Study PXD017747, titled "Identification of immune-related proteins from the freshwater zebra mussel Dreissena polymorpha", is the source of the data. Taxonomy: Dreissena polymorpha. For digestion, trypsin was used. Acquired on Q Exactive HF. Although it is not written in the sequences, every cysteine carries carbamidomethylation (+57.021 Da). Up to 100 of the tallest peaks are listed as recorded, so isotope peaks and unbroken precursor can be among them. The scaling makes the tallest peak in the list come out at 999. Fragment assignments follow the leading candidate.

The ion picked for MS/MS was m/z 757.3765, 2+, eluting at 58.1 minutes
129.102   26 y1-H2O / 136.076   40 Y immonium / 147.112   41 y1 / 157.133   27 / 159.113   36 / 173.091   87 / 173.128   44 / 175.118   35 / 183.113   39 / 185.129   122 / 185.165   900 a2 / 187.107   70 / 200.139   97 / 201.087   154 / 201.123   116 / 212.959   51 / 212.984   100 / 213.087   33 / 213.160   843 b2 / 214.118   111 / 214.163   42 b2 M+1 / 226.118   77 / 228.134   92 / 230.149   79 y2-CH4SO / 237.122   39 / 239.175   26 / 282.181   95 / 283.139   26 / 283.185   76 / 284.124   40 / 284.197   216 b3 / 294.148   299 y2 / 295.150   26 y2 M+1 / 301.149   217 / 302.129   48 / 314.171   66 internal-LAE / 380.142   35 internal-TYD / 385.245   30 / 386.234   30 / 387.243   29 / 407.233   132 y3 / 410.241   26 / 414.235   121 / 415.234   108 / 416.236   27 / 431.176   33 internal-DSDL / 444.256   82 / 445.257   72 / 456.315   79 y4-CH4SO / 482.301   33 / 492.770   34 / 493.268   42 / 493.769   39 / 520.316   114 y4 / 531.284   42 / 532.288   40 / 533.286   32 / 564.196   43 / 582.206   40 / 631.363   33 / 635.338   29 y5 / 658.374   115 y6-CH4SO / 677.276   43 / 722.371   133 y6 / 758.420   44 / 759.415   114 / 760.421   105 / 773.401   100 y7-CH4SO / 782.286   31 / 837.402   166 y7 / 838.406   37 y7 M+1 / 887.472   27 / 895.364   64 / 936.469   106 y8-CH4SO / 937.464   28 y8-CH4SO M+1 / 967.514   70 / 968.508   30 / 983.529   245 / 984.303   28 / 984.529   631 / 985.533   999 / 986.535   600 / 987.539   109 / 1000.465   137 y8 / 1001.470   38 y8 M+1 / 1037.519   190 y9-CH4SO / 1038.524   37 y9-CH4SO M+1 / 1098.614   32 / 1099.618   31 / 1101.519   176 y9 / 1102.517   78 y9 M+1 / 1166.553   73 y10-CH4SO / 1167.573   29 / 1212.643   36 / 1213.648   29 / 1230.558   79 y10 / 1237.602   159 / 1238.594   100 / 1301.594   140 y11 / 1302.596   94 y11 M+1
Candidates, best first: {"VLAETYDSDLIM[Oxidation]K": "99%"}
Molecular formula: C66H108N14O24S
Monoisotopic mass: 1512.7382 Da
Mass error: +0.2 ppm
Matched intensity: 43%
Bond coverage: 11 of 12
From protein: Vitellogenin domain-containing protein (DPMN_192633, A0A9D4BFA6)
Residues: 604-616
Order taken from the database: V1-L2